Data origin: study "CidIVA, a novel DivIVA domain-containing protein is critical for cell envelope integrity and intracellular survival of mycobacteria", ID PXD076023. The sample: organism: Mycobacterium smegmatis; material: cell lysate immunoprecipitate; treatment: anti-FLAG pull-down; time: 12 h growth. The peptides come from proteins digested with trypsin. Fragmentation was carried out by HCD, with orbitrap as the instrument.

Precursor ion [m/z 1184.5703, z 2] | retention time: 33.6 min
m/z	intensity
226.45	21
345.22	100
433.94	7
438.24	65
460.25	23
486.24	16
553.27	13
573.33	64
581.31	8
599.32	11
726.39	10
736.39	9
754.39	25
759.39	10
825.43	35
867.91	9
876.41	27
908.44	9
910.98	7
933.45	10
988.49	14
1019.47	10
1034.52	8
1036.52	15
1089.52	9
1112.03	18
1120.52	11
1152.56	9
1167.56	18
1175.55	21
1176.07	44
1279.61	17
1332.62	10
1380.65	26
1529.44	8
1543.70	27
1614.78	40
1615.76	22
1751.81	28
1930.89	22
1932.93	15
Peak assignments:
438.24	y4
486.24	b5-H2O
553.27	y5
599.32	b6-H2O
726.39	a7
736.39	b7-H2O
754.39	b7
825.43	b8
867.91	y15-NH3 2+
876.41	y15 2+
908.44	y8
988.49	b9
1036.52	y9
1175.55	p-H2O 2+
1176.07	p-NH3 2+
1279.61	y11
1332.62	b12
1380.65	y12
1543.70	y13
1614.78	y14
1751.81	y15
1930.89	b17
Proposed peptide: GLMTTIHAYTQDQNLQDGPHK - 0.90
Mods: none | Share of listed intensity explained: 56% | Observed mass: 2367.126 Da | Residues the ladder does not order: G1-I6, Q11-D12, N14-Q16, G18-K21